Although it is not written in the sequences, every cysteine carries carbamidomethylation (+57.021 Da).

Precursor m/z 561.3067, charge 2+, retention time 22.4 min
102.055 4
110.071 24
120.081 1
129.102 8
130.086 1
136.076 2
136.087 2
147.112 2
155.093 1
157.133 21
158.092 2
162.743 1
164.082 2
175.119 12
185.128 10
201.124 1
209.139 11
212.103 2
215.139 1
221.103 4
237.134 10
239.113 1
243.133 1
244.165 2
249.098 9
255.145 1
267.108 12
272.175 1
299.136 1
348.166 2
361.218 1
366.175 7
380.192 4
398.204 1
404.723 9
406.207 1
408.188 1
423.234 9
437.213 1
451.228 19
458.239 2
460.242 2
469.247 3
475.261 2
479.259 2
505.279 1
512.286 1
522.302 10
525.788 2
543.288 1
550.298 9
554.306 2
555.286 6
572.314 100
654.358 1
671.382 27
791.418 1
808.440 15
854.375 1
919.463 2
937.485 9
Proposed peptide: ALEHVPNSVR
Match confidence: confident, 99%
Modifications: none | Molecular formula: C48H80N16O15 | Theoretical neutral mass: 1120.5989 Da | Precursor mass error: -0.1 ppm | Share of listed intensity explained: 91% | Backbone bonds with an ion: 8 of 9 | Protein match: Pre-mRNA-processing factor 6 (PRPF6, O94906) | Organism: Homo sapiens | Observed mass: 1120.599 Da
Peak identities: 175.119 (y1+), 361.218 (y3+), 475.261 (y4+), 572.314 (y5+), 671.382 (y6+), 808.440 (y7+), 404.723 (y7++), 937.485 (y8+), 469.247 (y8++), 525.788 (y9++), 185.128 (b2+), 451.228 (b4+), 550.298 (b5+), 158.092 (y1-NH3+), 458.239 (y4-NH3+), 554.306 (y5-H2O+), 555.286 (y5-NH3+), 654.358 (y6-NH3+), 791.418 (y7-NH3+), 460.242 (y8-H2O++), 157.133 (a2+), 423.234 (a4+), 522.302 (a5+), 209.139 (internal-HV-CO), 212.103 (internal-PN), 215.139 (internal-LE-CO), 237.134 (internal-HV), 239.113 (internal-EH-CO), 243.133 (internal-LE), 249.098 (internal-EH-H2O), 267.108 (internal-EH), 299.136 (internal-PNS), 348.166 (internal-EHV-H2O), 366.175 (internal-EHV), 380.192 (internal-LEH), 398.204 (internal-VPNS), 479.259 (internal-LEHV), 102.055 (Imm-E), 110.071 (Imm-H)

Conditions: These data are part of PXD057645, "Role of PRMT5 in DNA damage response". Sample: Homo sapiens. Experimental condition: treatment: untreated. Enzyme: trypsin. The mass spectrometer used was Orbitrap Exploris 240, with HCD as the fragmentation method.